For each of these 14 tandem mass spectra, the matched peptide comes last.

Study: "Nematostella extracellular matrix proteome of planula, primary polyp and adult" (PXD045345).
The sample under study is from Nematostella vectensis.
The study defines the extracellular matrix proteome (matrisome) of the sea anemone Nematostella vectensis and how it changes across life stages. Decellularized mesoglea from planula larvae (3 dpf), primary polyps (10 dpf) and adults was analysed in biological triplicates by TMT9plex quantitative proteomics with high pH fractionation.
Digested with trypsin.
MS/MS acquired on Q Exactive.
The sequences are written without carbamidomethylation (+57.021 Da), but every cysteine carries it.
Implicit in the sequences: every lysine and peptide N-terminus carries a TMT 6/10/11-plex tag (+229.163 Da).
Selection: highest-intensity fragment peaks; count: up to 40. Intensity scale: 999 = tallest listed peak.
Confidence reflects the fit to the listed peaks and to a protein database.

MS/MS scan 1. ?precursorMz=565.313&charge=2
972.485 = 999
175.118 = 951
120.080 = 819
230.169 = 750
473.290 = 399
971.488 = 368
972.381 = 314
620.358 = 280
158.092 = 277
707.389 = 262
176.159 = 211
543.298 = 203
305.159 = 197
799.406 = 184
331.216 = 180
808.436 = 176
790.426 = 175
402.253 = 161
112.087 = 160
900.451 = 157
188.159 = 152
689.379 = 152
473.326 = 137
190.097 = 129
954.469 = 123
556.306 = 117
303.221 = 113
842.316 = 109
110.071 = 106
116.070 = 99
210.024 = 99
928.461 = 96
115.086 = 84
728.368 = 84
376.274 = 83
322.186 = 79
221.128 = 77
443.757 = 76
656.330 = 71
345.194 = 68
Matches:
1) TAAFSTFR (confidence 0.99)
PTMs: only the fixed ones
Formula: C49[13C]4H81N12[15N]O14
Monoisotopic mass: 1128.6130 Da
Share of listed intensity explained: 59%
Protein: Uncharacterized protein (NEMVEDRAFT_v1g179187, A7RL17)
Location: 251-258
Order taken from the database: none
Ion assignments:
m/z 175.118: y1
m/z 120.080: imm(F)
m/z 230.169: cleaved tag
m/z 473.290: b3
m/z 620.358: b4
m/z 158.092: y1-NH3
m/z 707.389: b5
m/z 305.159: y2-NH3
m/z 799.406: y7
m/z 331.216: b1
m/z 808.436: b6
m/z 790.426: b6-H2O
m/z 402.253: b2
m/z 112.087: imm(R-NH3)
m/z 689.379: b5-H2O
m/z 556.306: precursor-H2O++
m/z 303.221: a1
m/z 728.368: y6
m/z 322.186: y2

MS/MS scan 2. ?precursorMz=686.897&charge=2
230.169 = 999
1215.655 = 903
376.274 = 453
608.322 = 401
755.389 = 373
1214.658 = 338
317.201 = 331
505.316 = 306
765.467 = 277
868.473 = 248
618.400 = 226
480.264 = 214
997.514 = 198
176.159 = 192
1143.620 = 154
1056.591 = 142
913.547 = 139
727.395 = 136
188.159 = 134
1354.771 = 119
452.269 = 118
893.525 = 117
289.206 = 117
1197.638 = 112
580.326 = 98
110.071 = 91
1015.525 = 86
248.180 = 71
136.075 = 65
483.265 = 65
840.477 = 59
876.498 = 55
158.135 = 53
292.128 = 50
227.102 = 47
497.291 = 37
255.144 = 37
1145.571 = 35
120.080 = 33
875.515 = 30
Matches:
1) SYQFIEK (confidence 0.99)
PTMs: only the fixed ones
Formula: C59[13C]8H103N11[15N]2O17
Monoisotopic mass: 1371.7804 Da
Share of listed intensity explained: 66%
Protein: ZP domain-containing protein (NEMVEDRAFT_v1g212811, A7SIJ8)
Location: 763-769
Order taken from the database: none
Ion assignments:
m/z 230.169: cleaved tag
m/z 376.274: y1
m/z 608.322: b3
m/z 755.389: b4
m/z 317.201: b1
m/z 505.316: y2
m/z 765.467: y4
m/z 868.473: b5
m/z 618.400: y3
m/z 480.264: b2
m/z 997.514: b6
m/z 1056.591: y6
m/z 727.395: a4
m/z 452.269: a2
m/z 893.525: y5
m/z 289.206: a1
m/z 580.326: a3
m/z 136.075: imm(Y)
m/z 840.477: a5
m/z 876.498: y5-NH3
m/z 292.128: internal-YQ
m/z 120.080: imm(F)
m/z 875.515: y5-H2O

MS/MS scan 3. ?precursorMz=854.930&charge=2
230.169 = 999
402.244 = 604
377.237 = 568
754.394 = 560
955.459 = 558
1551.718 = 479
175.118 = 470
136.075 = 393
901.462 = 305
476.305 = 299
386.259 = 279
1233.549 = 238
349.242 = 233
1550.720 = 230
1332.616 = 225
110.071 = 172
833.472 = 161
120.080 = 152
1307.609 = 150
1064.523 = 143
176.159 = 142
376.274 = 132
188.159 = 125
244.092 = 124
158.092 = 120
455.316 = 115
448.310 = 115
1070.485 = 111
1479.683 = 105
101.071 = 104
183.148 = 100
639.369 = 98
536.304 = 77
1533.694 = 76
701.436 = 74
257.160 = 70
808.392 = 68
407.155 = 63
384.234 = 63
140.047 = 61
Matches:
1) FVYDFYQDQVR (confidence 0.99)
PTMs: only the fixed ones
Formula: C78[13C]4H114N17[15N]O22
Monoisotopic mass: 1707.8460 Da
Share of listed intensity explained: 75%
Protein: RNA helicase aquarius (NEMVEDRAFT_v1g172247, A7SMW5)
Location: 1334-1344
Order taken from the database: Q7-D8, Q9-V10
Ion assignments:
m/z 230.169: cleaved tag
m/z 402.244: y3
m/z 377.237: b1
m/z 754.394: b4
m/z 955.459: y7
m/z 175.118: y1
m/z 136.075: imm(Y)
m/z 901.462: b5
m/z 476.305: b2
m/z 1233.549: y9
m/z 349.242: a1
m/z 1332.616: y10
m/z 120.080: imm(F)
m/z 1307.609: b8
m/z 1064.523: b6
m/z 244.092: internal-QD
m/z 158.092: y1-NH3
m/z 448.310: a2
m/z 1070.485: y8
m/z 101.071: imm(Q)
m/z 639.369: b3
m/z 257.160: y2-NH3
m/z 808.392: y6
m/z 407.155: internal-YQD
m/z 384.234: y3-H2O

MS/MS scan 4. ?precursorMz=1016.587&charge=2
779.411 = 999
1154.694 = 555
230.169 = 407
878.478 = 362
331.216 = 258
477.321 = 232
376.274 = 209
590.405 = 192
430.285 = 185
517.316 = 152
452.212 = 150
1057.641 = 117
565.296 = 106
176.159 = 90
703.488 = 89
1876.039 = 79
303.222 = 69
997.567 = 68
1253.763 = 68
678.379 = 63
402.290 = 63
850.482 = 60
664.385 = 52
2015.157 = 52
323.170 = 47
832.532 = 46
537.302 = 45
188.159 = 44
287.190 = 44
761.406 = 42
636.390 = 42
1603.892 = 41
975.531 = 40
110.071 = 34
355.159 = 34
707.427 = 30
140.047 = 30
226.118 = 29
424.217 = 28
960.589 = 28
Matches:
1) TVSFDVPPQEILTK (confidence 0.99)
PTMs: only the fixed ones
Formula: C88[13C]8H156N18[15N]2O27
Monoisotopic mass: 2031.1658 Da
Share of listed intensity explained: 89%
Protein: Band 7 domain-containing protein (NEMVEDRAFT_v1g98373, A7RZ14)
Location: 71-84
Order taken from the database: none
Ion assignments:
m/z 779.411: b5
m/z 1154.694: y8
m/z 230.169: cleaved tag
m/z 878.478: b6
m/z 331.216: b1
m/z 477.321: y2
m/z 376.274: y1
m/z 590.405: y3
m/z 430.285: b2
m/z 517.316: b3
m/z 452.212: internal-PPQE
m/z 1057.641: y7
m/z 565.296: internal-PPQEI
m/z 703.488: y4
m/z 303.222: a1
m/z 1253.763: y9
m/z 678.379: internal-PPQEIL
m/z 402.290: a2
m/z 850.482: a6
m/z 664.385: b4
m/z 323.170: internal-PPQ
m/z 832.532: y5
m/z 761.406: b5-H2O
m/z 636.390: a4
m/z 975.531: b7
m/z 355.159: internal-PQE
m/z 226.118: internal-PQ
m/z 960.589: y6

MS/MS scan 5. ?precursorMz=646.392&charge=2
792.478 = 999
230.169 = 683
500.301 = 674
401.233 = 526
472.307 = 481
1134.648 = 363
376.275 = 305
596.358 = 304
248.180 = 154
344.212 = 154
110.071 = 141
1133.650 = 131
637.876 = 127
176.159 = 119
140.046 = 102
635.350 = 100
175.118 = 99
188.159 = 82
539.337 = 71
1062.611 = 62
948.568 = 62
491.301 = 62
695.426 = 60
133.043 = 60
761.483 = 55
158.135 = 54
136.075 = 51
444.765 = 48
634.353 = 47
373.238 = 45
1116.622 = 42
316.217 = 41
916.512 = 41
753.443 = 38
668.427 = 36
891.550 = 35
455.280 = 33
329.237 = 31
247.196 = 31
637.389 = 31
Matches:
1) NGVPVGYK (confidence 0.99)
PTMs: only the fixed ones
Formula: C54[13C]8H100N12[15N]2O15
Monoisotopic mass: 1290.7702 Da
Share of listed intensity explained: 72%
Protein: Peptidyl-prolyl cis-trans isomerase (NEMVEDRAFT_v1g165372, A7S1Q9)
Location: 50-57
Order taken from the database: none
Ion assignments:
m/z 792.478: y5
m/z 230.169: cleaved tag
m/z 500.301: b3
m/z 401.233: b2
m/z 472.307: a3
m/z 376.275: y1
m/z 596.358: y3
m/z 344.212: b1
m/z 637.876: precursor-NH3++
m/z 539.337: y2
m/z 948.568: y7
m/z 695.426: y4
m/z 136.075: imm(Y)
m/z 373.238: a2
m/z 316.217: a1
m/z 916.512: b7
m/z 753.443: b6
m/z 891.550: y6
m/z 637.389: precursor-H2O++

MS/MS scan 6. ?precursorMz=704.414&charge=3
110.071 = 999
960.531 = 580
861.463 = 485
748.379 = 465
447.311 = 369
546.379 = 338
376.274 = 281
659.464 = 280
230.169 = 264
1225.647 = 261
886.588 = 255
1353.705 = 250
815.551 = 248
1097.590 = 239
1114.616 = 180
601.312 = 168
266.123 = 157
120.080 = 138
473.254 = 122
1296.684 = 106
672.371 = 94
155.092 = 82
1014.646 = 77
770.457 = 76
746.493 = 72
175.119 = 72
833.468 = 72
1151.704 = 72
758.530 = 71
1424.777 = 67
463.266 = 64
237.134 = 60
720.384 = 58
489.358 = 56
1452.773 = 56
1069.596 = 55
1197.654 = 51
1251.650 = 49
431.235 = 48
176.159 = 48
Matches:
1) QDQFIVHQAGVIVAK (confidence 0.99)
PTMs: only the fixed ones
Formula: C91[13C]8H161N23[15N]2O25
Monoisotopic mass: 2110.2305 Da
Share of listed intensity explained: 89%
Protein: V-type proton ATPase subunit H (NEMVEDRAFT_v1g164874, A7S0D1)
Location: 126-140
Order taken from the database: Q1-D2
Ion assignments:
m/z 110.071: imm(H)
m/z 960.531: b6
m/z 861.463: b5
m/z 748.379: b4
m/z 447.311: y2
m/z 546.379: y3
m/z 376.274: y1
m/z 659.464: y4
m/z 230.169: cleaved tag
m/z 1225.647: b8
m/z 886.588: y7
m/z 1353.705: b10
m/z 815.551: y6
m/z 1097.590: b7
m/z 601.312: b3
m/z 266.123: internal-HQ
m/z 120.080: imm(F)
m/z 473.254: b2
m/z 1296.684: b9
m/z 1014.646: y8
m/z 833.468: a5
m/z 1151.704: y9
m/z 758.530: y5
m/z 1424.777: a11
m/z 237.134: internal-VH
m/z 720.384: a4
m/z 1452.773: b11
m/z 1069.596: a7
m/z 1197.654: a8

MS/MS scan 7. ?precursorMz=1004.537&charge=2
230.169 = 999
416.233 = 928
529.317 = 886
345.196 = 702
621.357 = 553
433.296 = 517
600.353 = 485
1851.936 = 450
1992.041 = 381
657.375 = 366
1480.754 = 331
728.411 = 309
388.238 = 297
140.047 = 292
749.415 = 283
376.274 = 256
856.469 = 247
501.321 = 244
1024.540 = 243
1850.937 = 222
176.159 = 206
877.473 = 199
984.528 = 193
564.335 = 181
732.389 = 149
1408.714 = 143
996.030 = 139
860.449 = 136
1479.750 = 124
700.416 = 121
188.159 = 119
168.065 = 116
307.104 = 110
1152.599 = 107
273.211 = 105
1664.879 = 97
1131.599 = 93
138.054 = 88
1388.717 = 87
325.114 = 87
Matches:
1) DAIAGAQQFQQGMGK (confidence 0.99)
PTMs: only the fixed ones
Formula: C81[13C]8H144N22[15N]2O26S
Monoisotopic mass: 2007.0613 Da
Share of listed intensity explained: 77%
Protein: Uncharacterized protein (NEMVEDRAFT_v1g175175, A7SWZ6)
Location: 270-284
Order taken from the database: none
Ion assignments:
m/z 230.169: cleaved tag
m/z 416.233: b2
m/z 529.317: b3
m/z 345.196: b1
m/z 621.357: y4
m/z 433.296: y2
m/z 600.353: b4
m/z 657.375: b5
m/z 728.411: b6
m/z 388.238: a2
m/z 749.415: y5
m/z 376.274: y1
m/z 856.469: b7
m/z 501.321: a3
m/z 1024.540: y7
m/z 877.473: y6
m/z 984.528: b8
m/z 564.335: y3
m/z 732.389: y5-NH3
m/z 1408.714: y11
m/z 996.030: precursor-NH3++
m/z 860.449: y6-NH3
m/z 1479.750: y12
m/z 700.416: a6
m/z 1152.599: y8
m/z 1131.599: b9

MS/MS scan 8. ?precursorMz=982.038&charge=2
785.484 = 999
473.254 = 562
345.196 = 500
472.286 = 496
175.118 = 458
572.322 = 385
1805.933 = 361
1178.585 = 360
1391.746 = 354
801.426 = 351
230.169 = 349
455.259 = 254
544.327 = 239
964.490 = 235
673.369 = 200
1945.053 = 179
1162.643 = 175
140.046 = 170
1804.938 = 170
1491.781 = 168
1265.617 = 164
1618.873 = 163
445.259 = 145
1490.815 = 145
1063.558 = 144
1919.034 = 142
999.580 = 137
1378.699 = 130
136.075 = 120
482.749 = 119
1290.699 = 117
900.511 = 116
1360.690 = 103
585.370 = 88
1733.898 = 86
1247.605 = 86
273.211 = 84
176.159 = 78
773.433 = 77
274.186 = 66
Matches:
1) DQVTQYVDSLIPTVR (confidence 0.99)
PTMs: only the fixed ones
Formula: C84[13C]4H144N21[15N]O28
Monoisotopic mass: 1962.0625 Da
Share of listed intensity explained: 85%
Protein: TOG domain-containing protein (NEMVEDRAFT_v1g168356, A7SAH1)
Location: 653-667
Order taken from the database: P12-T13
Ion assignments:
m/z 785.484: y7
m/z 473.254: b2
m/z 345.196: b1
m/z 472.286: y4
m/z 175.118: y1
m/z 572.322: b3
m/z 1178.585: b8
m/z 1391.746: y12
m/z 801.426: b5
m/z 230.169: cleaved tag
m/z 455.259: y4-NH3
m/z 544.327: a3
m/z 964.490: b6
m/z 673.369: b4
m/z 1162.643: y10
m/z 1491.781: b11
m/z 1265.617: b9
m/z 1618.873: y14
m/z 445.259: a2
m/z 1490.815: y13
m/z 1063.558: b7
m/z 999.580: y9
m/z 1378.699: b10
m/z 136.075: imm(Y)
m/z 1290.699: y11
m/z 900.511: y8
m/z 1360.690: b10-H2O
m/z 585.370: y5
m/z 1247.605: b9-H2O
m/z 773.433: a5
m/z 274.186: y2

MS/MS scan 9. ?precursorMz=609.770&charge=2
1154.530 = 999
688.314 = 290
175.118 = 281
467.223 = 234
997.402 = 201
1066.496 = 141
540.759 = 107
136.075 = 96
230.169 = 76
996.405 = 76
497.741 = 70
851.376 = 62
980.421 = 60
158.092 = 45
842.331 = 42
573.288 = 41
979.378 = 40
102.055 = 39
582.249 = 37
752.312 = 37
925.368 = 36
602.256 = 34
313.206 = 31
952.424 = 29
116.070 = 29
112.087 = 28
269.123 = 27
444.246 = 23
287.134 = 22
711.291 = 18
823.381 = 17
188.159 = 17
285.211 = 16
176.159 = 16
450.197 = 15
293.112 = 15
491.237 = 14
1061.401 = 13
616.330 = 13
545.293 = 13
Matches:
1) M[Oxidation]MEDYER (confidence 0.95)
PTMs: oxidation on M1
Formula: C47[13C]4H80N11[15N]O18S2
Monoisotopic mass: 1217.5260 Da
Share of listed intensity explained: 43%
Protein: Alpha actinin (NEMVEDRAFT_v1g206855, A7S4X0)
Location: 271-277
Order taken from the database: Y5-E6
Ion assignments:
m/z 688.314: b4-CH4SO
m/z 175.118: y1
m/z 467.223: y3
m/z 136.075: imm(Y)
m/z 230.169: cleaved tag
m/z 851.376: b5-CH4SO
m/z 980.421: b6-CH4SO
m/z 158.092: y1-NH3
m/z 842.331: y6
m/z 573.288: b3-CH4SO
m/z 102.055: imm(E)
m/z 582.249: y4
m/z 752.312: b4
m/z 112.087: imm(R-NH3)
m/z 444.246: b2-CH4SO
m/z 287.134: y2-NH3
m/z 711.291: y5
m/z 450.197: y3-NH3

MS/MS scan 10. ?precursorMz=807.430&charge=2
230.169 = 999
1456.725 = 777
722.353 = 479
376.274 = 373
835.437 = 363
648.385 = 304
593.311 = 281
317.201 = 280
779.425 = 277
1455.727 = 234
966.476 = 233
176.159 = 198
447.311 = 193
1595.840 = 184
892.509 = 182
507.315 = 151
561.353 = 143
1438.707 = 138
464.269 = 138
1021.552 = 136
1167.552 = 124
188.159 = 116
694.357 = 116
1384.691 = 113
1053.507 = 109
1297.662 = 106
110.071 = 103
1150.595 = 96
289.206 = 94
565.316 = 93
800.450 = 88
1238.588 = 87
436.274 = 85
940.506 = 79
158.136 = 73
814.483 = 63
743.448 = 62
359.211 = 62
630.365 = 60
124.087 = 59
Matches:
1) SFEELMSNAK (confidence 0.99)
PTMs: only the fixed ones
Formula: C65[13C]8H118N14[15N]2O22S
Monoisotopic mass: 1612.8536 Da
Share of listed intensity explained: 67%
Protein: Actin interacting protein 3-like C-terminal domain-containing protein (NEMVEDRAFT_v1g240865, A7RUX7)
Location: 544-553
Order taken from the database: none
Ion assignments:
m/z 230.169: cleaved tag
m/z 722.353: b4
m/z 376.274: y1
m/z 835.437: b5
m/z 648.385: y4
m/z 593.311: b3
m/z 317.201: b1
m/z 779.425: y5
m/z 966.476: b6
m/z 447.311: y2
m/z 892.509: y6
m/z 561.353: y3
m/z 464.269: b2
m/z 1021.552: y7
m/z 1167.552: b8
m/z 694.357: a4
m/z 1053.507: b7
m/z 1297.662: y9
m/z 1150.595: y8
m/z 289.206: a1
m/z 565.316: a3
m/z 1238.588: b9
m/z 436.274: a2

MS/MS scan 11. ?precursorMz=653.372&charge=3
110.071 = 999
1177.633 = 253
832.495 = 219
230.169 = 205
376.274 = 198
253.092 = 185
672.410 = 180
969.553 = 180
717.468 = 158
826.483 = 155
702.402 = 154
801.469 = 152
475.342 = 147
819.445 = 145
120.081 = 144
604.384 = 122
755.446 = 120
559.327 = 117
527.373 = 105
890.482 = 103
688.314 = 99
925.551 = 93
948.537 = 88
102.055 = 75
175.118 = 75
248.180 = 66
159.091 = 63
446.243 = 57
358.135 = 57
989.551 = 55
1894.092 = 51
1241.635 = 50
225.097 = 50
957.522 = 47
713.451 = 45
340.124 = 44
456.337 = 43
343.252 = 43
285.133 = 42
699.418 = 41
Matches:
1) SELLM[Oxidation]AVHDLEVK (confidence 0.99)
PTMs: oxidation on M5
Formula: C81[13C]8H150N18[15N]2O26S
Monoisotopic mass: 1957.0960 Da
Share of listed intensity explained: 74%
Protein: Negative elongation factor B (NEMVEDRAFT_v1g195244, A7T0W2)
Location: 230-242
Order taken from the database: S1-E2
Ion assignments:
m/z 110.071: imm(H)
m/z 1177.633: b9-CH4SO
m/z 832.495: y5
m/z 230.169: cleaved tag
m/z 376.274: y1
m/z 253.092: internal-HD
m/z 672.410: b4
m/z 969.553: y6
m/z 717.468: y4
m/z 826.483: b6-CH4SO
m/z 475.342: y2
m/z 819.445: b5
m/z 604.384: y3
m/z 755.446: b5-CH4SO
m/z 559.327: b3
m/z 890.482: b6
m/z 925.551: b7-CH4SO
m/z 102.055: imm(E)
m/z 446.243: b2
m/z 989.551: b7
m/z 1241.635: b9
m/z 225.097: internal-HD-CO

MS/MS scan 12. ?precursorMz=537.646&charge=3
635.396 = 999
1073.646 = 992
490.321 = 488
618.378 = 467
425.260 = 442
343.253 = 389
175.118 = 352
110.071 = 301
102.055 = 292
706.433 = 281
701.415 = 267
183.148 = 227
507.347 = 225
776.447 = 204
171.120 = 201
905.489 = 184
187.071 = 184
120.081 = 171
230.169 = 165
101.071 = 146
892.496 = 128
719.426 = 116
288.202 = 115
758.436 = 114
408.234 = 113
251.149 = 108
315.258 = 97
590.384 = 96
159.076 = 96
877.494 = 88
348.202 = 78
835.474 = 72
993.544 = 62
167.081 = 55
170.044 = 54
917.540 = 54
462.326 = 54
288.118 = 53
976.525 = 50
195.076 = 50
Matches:
1) LFQTGEAPIHLR (confidence 0.99)
PTMs: only the fixed ones
Formula: C71[13C]4H120N19[15N]O19
Monoisotopic mass: 1609.9143 Da
Share of listed intensity explained: 78%
Protein: Uncharacterized protein (NEMVEDRAFT_v1g233333, A7SL41)
Location: 61-72
Order taken from the database: P8-I9
Ion assignments:
m/z 635.396: y5
m/z 490.321: b2
m/z 618.378: b3
m/z 425.260: y3
m/z 343.253: b1
m/z 175.118: y1
m/z 110.071: imm(H)
m/z 102.055: imm(E)
m/z 706.433: y6
m/z 701.415: b4-H2O
m/z 776.447: b5
m/z 905.489: b6
m/z 187.071: internal-GE
m/z 120.081: imm(F)
m/z 230.169: cleaved tag
m/z 101.071: imm(Q)
m/z 892.496: y8
m/z 719.426: b4
m/z 288.202: y2
m/z 758.436: b5-H2O
m/z 408.234: y3-NH3
m/z 251.149: internal-IH
m/z 315.258: a1
m/z 590.384: a3
m/z 159.076: internal-TG
m/z 877.494: a6
m/z 348.202: internal-PIH
m/z 835.474: y7
m/z 993.544: y9
m/z 462.326: a2
m/z 288.118: internal-TGE
m/z 976.525: b7

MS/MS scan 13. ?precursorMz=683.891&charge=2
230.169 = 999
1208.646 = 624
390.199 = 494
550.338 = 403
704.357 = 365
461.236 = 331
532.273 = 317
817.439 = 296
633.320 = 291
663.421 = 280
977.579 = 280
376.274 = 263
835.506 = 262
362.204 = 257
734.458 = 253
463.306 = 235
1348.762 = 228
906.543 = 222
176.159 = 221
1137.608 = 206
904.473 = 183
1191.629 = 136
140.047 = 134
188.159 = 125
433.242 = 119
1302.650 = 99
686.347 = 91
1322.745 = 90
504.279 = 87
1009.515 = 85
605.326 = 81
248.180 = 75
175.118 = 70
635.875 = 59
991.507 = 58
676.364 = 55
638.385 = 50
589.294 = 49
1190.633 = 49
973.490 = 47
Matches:
1) CAATALSSK (confidence 0.99)
PTMs: only the fixed ones
Formula: C52[13C]8H105N13[15N]2O18S
Monoisotopic mass: 1365.7692 Da
Share of listed intensity explained: 73%
Order taken from the database: none
Ion assignments:
m/z 230.169: cleaved tag
m/z 390.199: b1
m/z 550.338: y3
m/z 704.357: b5
m/z 461.236: b2
m/z 532.273: b3
m/z 817.439: b6
m/z 633.320: b4
m/z 663.421: y4
m/z 977.579: y8
m/z 376.274: y1
m/z 835.506: y6
m/z 362.204: a1
m/z 734.458: y5
m/z 463.306: y2
m/z 906.543: y7
m/z 904.473: b7
m/z 433.242: a2
m/z 686.347: b5-H2O
m/z 504.279: a3
m/z 605.326: a4
m/z 991.507: b8
m/z 676.364: a5
m/z 973.490: b8-H2O

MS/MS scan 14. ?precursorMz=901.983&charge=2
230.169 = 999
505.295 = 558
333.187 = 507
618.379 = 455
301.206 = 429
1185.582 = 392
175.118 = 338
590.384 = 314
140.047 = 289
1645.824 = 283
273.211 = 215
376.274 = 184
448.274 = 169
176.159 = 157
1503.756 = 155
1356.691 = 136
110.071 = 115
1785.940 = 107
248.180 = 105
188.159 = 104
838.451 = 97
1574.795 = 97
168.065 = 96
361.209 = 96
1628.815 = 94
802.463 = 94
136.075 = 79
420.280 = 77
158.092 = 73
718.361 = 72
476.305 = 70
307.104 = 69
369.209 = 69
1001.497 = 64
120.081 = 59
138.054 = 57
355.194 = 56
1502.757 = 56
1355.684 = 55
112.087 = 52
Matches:
1) AFGLPSPATNGLDSAR (confidence 0.90)
PTMs: only the fixed ones
Formula: C76[13C]4H128N21[15N]O25
Monoisotopic mass: 1801.9526 Da
Share of listed intensity explained: 66%
Order taken from the database: P5-S6, P7-D13, S14-A15
Ion assignments:
m/z 230.169: cleaved tag
m/z 505.295: b3
m/z 333.187: y3
m/z 618.379: b4
m/z 301.206: b1
m/z 1185.582: y12
m/z 175.118: y1
m/z 590.384: a4
m/z 273.211: a1
m/z 448.274: b2
m/z 802.463: b6
m/z 420.280: a2
m/z 158.092: y1-NH3
m/z 1001.497: y10
m/z 120.081: imm(F)
m/z 355.194: internal-GLPS
m/z 1502.757: y15
m/z 1355.684: y14
m/z 112.087: imm(R-NH3)